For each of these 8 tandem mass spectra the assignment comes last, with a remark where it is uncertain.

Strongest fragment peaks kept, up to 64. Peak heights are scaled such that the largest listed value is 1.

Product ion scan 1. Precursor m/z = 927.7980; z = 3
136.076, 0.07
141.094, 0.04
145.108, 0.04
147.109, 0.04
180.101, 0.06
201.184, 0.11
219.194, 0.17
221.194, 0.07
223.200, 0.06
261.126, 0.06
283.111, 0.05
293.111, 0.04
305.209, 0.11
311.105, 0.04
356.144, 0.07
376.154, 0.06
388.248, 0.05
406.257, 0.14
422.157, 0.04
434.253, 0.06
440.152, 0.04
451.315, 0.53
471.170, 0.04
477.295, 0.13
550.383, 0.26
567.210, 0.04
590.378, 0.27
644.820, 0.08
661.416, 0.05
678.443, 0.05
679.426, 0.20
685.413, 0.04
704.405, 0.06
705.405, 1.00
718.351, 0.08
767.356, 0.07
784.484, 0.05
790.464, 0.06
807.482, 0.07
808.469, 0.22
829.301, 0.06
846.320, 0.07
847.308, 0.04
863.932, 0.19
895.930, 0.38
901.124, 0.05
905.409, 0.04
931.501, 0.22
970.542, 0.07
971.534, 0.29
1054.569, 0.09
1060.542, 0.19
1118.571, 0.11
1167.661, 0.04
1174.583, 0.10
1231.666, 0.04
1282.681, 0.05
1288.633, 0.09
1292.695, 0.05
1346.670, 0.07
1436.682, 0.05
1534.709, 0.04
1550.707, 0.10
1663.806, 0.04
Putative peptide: (itraq8)-TALDPEENNFDLM(ox)YEQ(deam)VK(itraq8) (prob. 98%)
PTMs: an iTRAQ 8-plex tag on the N-terminus, oxidation on M13, deamidation on Q16 and an iTRAQ 8-plex tag on K18
Peaks accounted for: 705.405 b4, 451.315 y1, 971.534 y5, 590.378 b3, 550.383 y2, 808.469 y4, 931.501 b6, 679.426 y3, 1060.542 b7, 406.257 b1, 477.295 b2, 1118.571 y6, 305.209 whole tag, 1550.707 b11, 1174.583 b8, 1054.569 y6-64, 1288.633 b9, 136.076 Imm-Y, 1346.670 y8, 356.144 internal PEE, 261.126 internal LM(ox), 790.464 y4-18, 376.154 internal DLM(ox), 661.416 y3-18, 1282.681 y8-64, 283.111 internal M(ox)Y-28, 1663.806 b12, 311.105 internal M(ox)Y, 471.170 internal DPEE, 293.111 internal YE, 422.157 internal YEQ(deam)

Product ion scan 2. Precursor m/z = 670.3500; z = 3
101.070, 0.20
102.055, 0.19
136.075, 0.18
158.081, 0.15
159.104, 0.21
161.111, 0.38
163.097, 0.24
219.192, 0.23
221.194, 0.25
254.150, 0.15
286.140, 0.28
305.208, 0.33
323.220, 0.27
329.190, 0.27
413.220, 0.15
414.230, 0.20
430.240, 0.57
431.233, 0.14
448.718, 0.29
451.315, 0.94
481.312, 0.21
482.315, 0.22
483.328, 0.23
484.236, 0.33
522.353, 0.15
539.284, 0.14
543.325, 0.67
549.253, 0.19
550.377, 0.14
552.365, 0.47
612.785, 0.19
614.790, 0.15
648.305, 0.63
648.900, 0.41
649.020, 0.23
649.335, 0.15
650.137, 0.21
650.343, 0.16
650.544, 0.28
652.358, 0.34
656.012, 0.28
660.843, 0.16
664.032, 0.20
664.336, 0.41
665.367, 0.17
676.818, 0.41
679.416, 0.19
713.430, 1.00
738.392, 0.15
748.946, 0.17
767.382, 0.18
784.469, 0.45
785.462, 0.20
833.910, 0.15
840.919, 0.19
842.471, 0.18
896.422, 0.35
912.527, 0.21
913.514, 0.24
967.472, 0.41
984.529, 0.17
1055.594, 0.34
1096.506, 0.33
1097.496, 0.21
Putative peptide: (itraq8)-SM(ox)IDQ(deam)AEQAGLITPGR picked at isotope +1 (prob. 90%)
PTMs: an iTRAQ 8-plex tag on the N-terminus, oxidation on M2 and deamidation on Q5
Peaks accounted for: 713.430 y7, 543.325 y5, 430.240 y4, 784.469 y8, 967.472 b6, 664.336 p-17^3, 896.422 b5, 652.358 b3, 1096.506 b7, 329.190 y3, 912.527 y9, 101.070 Imm-Q, 102.055 Imm-E, 767.382 b4, 413.220 y4-17, 539.284 b2

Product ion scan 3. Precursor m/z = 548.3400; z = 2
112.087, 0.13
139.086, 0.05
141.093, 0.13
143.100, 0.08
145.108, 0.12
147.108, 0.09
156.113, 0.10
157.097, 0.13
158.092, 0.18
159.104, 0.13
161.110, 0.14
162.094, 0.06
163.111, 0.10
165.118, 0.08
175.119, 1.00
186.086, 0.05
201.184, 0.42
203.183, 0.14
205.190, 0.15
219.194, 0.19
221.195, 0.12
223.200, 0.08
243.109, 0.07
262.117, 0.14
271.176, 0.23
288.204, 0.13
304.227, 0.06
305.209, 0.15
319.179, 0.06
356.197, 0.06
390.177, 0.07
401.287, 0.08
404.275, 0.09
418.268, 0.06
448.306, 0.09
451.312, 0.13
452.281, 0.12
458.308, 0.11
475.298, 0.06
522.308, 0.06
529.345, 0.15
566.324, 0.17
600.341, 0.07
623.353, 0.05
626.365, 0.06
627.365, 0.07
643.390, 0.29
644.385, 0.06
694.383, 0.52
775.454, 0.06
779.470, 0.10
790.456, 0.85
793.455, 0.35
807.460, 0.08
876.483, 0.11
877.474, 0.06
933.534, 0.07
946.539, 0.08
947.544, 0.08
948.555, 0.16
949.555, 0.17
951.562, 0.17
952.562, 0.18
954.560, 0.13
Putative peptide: (itraq8)-FNAGLLR picked at isotope +1 (prob. 99%)
PTMs: an iTRAQ 8-plex tag on the N-terminus
Peaks accounted for: 175.119 y1, 694.383 b4, 643.390 y6, 271.176 y2-17, 158.092 y1-17, 566.324 b2, 529.345 y5, 288.204 y2, 112.087 Imm-R-17, 452.281 b1, 458.308 y4, 779.470 a5, 807.460 b5, 401.287 y3, 243.109 internal NAG, 627.365 y6-17 isotope, 626.365 y6-17

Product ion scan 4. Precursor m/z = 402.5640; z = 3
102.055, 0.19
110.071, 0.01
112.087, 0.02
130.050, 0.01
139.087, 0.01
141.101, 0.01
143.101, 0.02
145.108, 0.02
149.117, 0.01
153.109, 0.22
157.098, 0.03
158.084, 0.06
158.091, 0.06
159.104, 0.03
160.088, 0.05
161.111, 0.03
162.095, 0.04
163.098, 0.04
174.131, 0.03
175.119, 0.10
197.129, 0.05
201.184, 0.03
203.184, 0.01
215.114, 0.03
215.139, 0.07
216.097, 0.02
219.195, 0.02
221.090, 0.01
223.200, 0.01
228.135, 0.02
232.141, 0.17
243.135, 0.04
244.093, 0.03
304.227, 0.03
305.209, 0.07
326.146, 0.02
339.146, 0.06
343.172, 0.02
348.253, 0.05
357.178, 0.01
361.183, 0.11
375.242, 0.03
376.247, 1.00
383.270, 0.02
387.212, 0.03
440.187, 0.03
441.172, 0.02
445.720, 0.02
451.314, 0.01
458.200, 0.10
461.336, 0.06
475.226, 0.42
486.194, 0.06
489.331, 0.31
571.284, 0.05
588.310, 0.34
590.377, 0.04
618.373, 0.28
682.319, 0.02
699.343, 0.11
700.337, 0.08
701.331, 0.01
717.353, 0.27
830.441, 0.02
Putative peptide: (itraq8)-AIELNQ(deam)GR (prob. 99%)
PTMs: an iTRAQ 8-plex tag on the N-terminus and deamidation on Q6
Peaks accounted for: 376.247 b1, 475.226 y4, 588.310 y5, 489.331 b2, 618.373 b3, 717.353 y6, 102.055 Imm-E, 232.141 y2, 361.183 y3, 699.343 y6-18, 458.200 y4-17, 175.119 y1, 215.139 internal IE-28, 461.336 a2, 158.091 y1-17, 348.253 a1, 571.284 y5-17, 243.135 internal IE, 590.377 a3, 244.093 internal NQ(deam), 215.114 y2-17, 830.441 y7, 343.172 y3-18, 228.135 internal LN, 216.097 internal NQ(deam)-28, 112.087 Imm-R-17, 357.178 internal ELN

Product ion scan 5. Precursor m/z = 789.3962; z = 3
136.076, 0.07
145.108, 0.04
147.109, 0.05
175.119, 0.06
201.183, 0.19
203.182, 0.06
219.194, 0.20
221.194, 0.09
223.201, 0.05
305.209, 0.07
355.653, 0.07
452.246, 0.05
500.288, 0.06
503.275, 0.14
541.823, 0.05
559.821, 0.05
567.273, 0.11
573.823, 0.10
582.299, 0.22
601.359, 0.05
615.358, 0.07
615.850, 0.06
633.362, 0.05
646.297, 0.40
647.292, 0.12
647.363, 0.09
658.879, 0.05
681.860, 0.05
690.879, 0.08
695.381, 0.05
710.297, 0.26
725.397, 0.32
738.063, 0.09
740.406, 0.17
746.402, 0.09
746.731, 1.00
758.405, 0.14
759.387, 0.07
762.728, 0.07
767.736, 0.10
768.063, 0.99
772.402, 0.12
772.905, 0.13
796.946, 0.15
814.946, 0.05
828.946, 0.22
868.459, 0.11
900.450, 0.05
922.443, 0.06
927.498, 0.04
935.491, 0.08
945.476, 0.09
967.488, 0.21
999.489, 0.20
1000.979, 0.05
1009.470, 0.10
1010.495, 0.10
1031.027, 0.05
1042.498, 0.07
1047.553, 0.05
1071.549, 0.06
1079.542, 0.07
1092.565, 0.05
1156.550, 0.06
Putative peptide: (itraq8)-M(ox)DK(itraq8)FFSYIPGMM(diox)SR (prob. 50%); else (itraq8)-M(ox)DK(itraq8)FFSYIPGM(diox)MSR (prob. 35%)
Peaks accounted for, assuming the first: 768.063 p-64^3, 710.297 y6, 828.946 b8^2, 503.275 b2-64, 772.905 b7^2 isotope, 772.402 b7^2, 567.273 b2, 868.459 b9-18^2, 573.823 b4^2, 647.363 b5^2, 690.879 b6^2, 305.209 whole tag, 355.653 y6^2, 136.076 Imm-Y, 500.288 b3^2, 175.119 y1, 452.246 b1, 681.860 b6-18^2, 900.450 y12^2

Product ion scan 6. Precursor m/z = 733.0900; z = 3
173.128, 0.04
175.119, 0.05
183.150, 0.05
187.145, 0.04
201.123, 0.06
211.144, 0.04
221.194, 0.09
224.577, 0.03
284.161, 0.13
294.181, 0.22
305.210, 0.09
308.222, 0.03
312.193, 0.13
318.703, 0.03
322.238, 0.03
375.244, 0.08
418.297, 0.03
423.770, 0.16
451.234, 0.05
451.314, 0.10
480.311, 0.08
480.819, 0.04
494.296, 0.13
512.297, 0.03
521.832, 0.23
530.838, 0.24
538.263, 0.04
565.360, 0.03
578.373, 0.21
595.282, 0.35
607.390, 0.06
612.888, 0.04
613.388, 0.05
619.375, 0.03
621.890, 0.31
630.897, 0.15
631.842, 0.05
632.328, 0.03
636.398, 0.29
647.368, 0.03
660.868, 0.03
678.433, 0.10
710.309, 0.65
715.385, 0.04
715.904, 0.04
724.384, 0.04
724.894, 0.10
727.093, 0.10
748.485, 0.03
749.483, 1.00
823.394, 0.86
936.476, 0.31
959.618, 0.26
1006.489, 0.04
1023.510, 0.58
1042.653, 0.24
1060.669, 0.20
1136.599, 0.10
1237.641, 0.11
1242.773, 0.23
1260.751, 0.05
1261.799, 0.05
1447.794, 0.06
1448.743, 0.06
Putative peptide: (itraq8)-FLALPLTISILDGSFQ(deam)R picked at isotope +1 (prob. 85%)
PTMs: an iTRAQ 8-plex tag on the N-terminus and deamidation on Q16
Peaks accounted for: 749.483 b4, 823.394 y7, 710.309 y6, 1023.510 y9, 595.282 y5, 936.476 y8, 636.398 b3, 959.618 b6, 1042.653 b7-18, 1242.773 b9-18, 294.181 internal PLT-18, 1060.669 b7, 312.193 internal PLT, 1237.641 y11, 727.093 p-17^3, 1136.599 y10, 305.210 whole tag, 201.123 internal IS, 1447.794 y13, 451.234 y3, 175.119 y1, 183.150 internal LP-28, 724.384 y13^2, 715.385 y13-18^2, 173.128 internal IS-28, 1006.489 y9-17, 538.263 y4, 211.144 internal LP, 565.360 b2

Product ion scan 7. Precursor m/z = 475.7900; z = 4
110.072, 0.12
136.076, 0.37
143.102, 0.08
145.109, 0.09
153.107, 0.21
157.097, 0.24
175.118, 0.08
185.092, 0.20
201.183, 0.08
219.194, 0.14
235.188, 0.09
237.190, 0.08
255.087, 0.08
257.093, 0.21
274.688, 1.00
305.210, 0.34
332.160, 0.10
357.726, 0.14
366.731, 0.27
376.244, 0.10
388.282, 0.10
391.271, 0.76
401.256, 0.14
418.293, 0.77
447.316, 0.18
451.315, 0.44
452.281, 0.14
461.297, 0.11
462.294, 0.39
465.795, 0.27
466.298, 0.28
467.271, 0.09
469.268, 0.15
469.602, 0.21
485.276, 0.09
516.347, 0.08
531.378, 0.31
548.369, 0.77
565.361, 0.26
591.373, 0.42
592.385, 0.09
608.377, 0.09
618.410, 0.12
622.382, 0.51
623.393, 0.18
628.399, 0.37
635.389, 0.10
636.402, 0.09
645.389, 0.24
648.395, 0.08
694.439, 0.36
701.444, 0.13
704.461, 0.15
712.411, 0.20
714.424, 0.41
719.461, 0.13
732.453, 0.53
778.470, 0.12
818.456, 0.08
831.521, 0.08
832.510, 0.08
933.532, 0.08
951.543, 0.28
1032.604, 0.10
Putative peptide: (itraq8)-ILSTYSVVPSPK(itraq8) picked at isotope +1 (prob. 99%)
PTMs: an iTRAQ 8-plex tag on the N-terminus and an iTRAQ 8-plex tag on K12
Peaks accounted for: 274.688 y2^2, 418.293 b1, 548.369 y2, 732.453 y4, 451.315 y1, 136.076 Imm-Y, 305.210 whole tag, 531.378 b2, 466.298 y6^2 isotope, 951.543 b6-18, 465.795 y6^2, 366.731 y4^2, 357.726 y4-18^2, 701.444 b4-18, 719.461 b4, 618.410 b3, 831.521 y5

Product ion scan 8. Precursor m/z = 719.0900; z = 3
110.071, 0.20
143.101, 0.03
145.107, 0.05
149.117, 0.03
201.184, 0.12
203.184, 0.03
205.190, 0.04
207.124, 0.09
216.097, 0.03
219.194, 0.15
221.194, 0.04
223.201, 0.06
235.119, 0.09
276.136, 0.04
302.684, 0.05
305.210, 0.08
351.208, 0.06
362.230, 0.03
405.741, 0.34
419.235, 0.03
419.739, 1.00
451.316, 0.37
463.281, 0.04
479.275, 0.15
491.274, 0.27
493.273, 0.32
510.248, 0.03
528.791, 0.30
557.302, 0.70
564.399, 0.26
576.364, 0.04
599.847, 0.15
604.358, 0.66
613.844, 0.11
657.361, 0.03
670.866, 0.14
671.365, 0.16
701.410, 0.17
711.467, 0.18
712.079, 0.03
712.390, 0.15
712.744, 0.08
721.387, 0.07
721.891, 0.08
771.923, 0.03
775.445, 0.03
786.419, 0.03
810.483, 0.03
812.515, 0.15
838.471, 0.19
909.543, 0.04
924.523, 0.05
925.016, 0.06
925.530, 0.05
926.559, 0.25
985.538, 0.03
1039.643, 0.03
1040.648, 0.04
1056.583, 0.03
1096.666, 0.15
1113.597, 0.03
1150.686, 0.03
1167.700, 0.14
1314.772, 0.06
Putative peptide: (itraq8)-GELPHFAGINTFLK(itraq8) picked at isotope +3 (prob. 99%)
PTMs: an iTRAQ 8-plex tag on the N-terminus and an iTRAQ 8-plex tag on K14
Peaks accounted for: 419.739 b5^2, 557.302 b8^2, 604.358 b3, 451.316 y1, 493.273 b6^2, 528.791 b7^2, 491.274 b2, 564.399 y2, 926.559 y5, 110.071 Imm-H, 838.471 b5, 711.467 y3, 701.410 b4, 671.365 b10^2 isotope, 1096.666 y7, 712.390 b11-18^2, 812.515 y4, 1167.700 y8, 670.866 b10^2, 613.844 b9^2, 207.124 internal PH-28, 235.119 internal PH, 721.891 b11^2 isotope, 305.210 whole tag, 721.387 b11^2, 1314.772 y9, 576.364 a3, 463.281 a2, 1040.648 y6 isotope, 276.136 internal FAG, 1039.643 y6, 1056.583 b7, 985.538 b6, 510.248 internal PHFAG, 362.230 b1, 216.097 internal NT, 712.079 p-18^3, 1113.597 b8

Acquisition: Derived from Phaeodactylum tricornutum. Cleaved with trypsin. Spectrometer: LTQ Orbitrap Velos.